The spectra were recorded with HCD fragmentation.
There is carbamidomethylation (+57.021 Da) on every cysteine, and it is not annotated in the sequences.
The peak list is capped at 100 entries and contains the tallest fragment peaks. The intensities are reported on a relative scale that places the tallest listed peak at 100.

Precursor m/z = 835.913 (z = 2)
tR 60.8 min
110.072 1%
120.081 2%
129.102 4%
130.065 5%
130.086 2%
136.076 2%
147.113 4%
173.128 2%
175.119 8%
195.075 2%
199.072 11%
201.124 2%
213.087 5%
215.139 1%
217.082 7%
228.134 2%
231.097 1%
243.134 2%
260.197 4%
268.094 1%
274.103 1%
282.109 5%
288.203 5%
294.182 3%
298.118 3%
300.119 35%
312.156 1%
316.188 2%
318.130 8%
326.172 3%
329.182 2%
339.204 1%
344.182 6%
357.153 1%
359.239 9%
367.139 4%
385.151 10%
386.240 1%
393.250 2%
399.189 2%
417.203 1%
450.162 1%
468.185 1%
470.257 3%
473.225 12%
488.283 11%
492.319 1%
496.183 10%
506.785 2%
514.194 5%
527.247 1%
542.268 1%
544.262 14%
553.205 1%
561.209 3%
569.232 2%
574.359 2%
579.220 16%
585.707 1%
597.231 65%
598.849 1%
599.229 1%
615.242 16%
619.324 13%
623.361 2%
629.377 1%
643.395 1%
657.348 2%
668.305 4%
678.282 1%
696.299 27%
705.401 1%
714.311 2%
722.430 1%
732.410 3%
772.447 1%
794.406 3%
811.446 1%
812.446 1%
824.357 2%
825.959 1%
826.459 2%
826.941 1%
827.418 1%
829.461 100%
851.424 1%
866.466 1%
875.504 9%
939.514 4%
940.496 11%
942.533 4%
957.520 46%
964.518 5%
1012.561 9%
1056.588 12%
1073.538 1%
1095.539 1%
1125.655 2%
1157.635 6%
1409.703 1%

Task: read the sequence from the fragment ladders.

In neutral form, the 2+ precursor at m/z 835.913 has a mass of 1669.811 Da.

y series read C-terminus first; origin at water plus a proton (19.018):
y1 175.119: +156.101 = R
y2 288.203: +113.084 = L/I
y3 359.239: +71.036 = A
y4 488.283: +129.044 = E
y5 619.324: +131.041 = M
y6 732.410: +113.086 = L/I
y7 829.461: +97.051 = P
y8 957.520: +128.059 = Q
y9 1056.588: +99.068 = V
y10 1157.635: +101.047 = T
How far from the last y ion to MH+? 513.18 = residues left unassigned

b series, N-terminal end first, starting from the mass of a proton (1.007):
b(n) 298.118: +297.111 = residues left unassigned
b(n) 385.151: +87.033 = S
b(n) 514.194: +129.043 = E
b(n) 615.242: +101.048 = T
b(n) 714.311: +99.069 = V

Putting the steps together: <gap 297.111>SETVQPLMEALR. This is not a full sequence. L stands for leucine or isoleucine, which have the same mass.

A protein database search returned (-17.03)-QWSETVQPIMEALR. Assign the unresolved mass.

297.111 Da is (-17.03)-QW, whose residues add up to 297.111.
The peptide's calculated mass is 1669.813 Da.

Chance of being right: 99%
Labelled peaks:
173.128  int(TV-CO)
175.119  y1
199.072  int(SE-H2O)
201.124  int(TV)
213.087  int(ET-H2O)
217.082  int(SE)
228.134  int(VQ)
231.097  int(ET)
288.203  y2
298.118  b2
300.119  int(SET-H2O)
318.130  int(SET)
329.182  int(TVQ)
339.204  int(QPI)
357.153  a3
359.239  y3
367.139  b3-H2O
385.151  b3
470.257  y8-H2O++
488.283  y4
496.183  b4-H2O
514.194  b4
542.268  int(PIMEA)
597.231  b5-H2O
615.242  b5
619.324  y5
696.299  b6-H2O
714.311  b6
732.410  y6
811.446  y7-H2O
812.446  y7-H2O M+1
824.357  b7-H2O
829.461  y7
939.514  y8-H2O
940.496  y8-NH3
957.520  y8
1056.588  y9
1157.635  y10